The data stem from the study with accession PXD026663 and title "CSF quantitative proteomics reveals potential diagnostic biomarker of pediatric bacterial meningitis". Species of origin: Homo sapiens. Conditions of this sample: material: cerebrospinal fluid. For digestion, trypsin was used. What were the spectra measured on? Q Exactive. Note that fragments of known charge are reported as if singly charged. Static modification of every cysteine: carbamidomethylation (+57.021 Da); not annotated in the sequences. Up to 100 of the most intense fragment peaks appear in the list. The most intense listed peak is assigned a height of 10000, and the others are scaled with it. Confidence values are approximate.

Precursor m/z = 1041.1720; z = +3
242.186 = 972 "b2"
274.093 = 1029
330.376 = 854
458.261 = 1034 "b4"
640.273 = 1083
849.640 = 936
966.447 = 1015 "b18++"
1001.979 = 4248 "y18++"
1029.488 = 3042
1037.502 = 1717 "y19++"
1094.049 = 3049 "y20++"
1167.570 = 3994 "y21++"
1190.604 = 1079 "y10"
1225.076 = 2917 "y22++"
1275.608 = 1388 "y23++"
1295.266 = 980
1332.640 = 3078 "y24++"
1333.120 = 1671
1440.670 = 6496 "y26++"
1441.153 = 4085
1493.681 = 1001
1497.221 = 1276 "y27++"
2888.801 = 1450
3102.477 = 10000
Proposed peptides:
* KLSENTDFLAPGVSSFTDSNQQESITKR + a sodium ion in place of a proton (+21.982 Da) (site open) [low, 40%]
Neutral mass: 3120.494 Da